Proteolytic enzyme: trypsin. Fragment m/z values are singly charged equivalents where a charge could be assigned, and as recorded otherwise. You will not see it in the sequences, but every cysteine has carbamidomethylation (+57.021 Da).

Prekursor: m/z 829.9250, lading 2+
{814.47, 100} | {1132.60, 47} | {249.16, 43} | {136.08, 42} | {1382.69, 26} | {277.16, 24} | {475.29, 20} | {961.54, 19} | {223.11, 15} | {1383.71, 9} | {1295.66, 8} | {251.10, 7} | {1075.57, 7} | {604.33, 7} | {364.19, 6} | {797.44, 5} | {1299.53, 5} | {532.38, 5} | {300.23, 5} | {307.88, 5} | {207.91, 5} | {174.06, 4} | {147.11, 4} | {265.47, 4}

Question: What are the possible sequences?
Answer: IYSYGNFPLETNLK
Posterior probability: 0.99

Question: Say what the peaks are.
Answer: 136.08 imm(Y), 147.11 y1, 223.11 int(YS-28), 249.16 a2, 251.10 int(YS), 277.16 b2, 364.19 b3, 475.29 y4, 604.33 y5, 797.44 y7-17, 814.47 y7, 961.54 y8, 1075.57 y9, 1132.60 y10, 1295.66 y11, 1382.69 y12

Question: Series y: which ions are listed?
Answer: y1, y4, y5, y7, y8, y9, y10, y11 and y12.

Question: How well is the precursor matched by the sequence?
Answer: Calculation gives m/z 829.9249, hence an error of +0.2 ppm.